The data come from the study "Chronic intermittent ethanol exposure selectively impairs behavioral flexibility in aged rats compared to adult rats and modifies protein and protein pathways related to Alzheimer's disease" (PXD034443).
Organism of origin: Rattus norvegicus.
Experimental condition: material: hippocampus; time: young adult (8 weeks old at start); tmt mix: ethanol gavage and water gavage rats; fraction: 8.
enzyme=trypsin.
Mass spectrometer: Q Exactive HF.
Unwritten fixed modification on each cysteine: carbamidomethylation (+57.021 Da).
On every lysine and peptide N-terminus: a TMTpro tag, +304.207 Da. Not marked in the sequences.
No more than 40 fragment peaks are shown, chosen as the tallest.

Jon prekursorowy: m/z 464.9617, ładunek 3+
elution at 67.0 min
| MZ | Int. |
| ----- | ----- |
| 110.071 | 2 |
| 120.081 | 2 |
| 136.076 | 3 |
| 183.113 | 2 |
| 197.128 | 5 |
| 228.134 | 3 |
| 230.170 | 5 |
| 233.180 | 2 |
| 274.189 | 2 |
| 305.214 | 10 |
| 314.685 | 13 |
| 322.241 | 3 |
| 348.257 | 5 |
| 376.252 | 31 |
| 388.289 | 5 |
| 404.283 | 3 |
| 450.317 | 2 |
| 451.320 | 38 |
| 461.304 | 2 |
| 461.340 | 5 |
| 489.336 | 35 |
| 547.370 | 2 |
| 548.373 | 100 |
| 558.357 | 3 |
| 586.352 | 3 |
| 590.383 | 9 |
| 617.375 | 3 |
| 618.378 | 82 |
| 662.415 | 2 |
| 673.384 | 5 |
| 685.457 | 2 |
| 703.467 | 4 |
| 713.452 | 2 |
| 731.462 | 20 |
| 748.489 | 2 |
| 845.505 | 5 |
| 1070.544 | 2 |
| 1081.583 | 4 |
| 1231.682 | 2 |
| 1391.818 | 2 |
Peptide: AIELNPK
Match confidence: 99%
Alternatives: none close
Modifications: only the fixed ones
Precursor mass error: -0.1 ppm
Cleavages seen: 6 of 6
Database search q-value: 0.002
Taxon: Rattus norvegicus
Neutral mass: 1391.863 Da
Stretches of unproven order: none
Peak identities:
y1: 451.320
y2: 548.373
y3: 662.415
b1: 376.252
b2: 489.336
b3: 618.378
b4: 731.462
b5: 845.505
b4-18: 713.452
a1: 348.257
a2: 461.340
a3: 590.383
a4: 703.467
internal LN: 228.134
whole tag: 305.214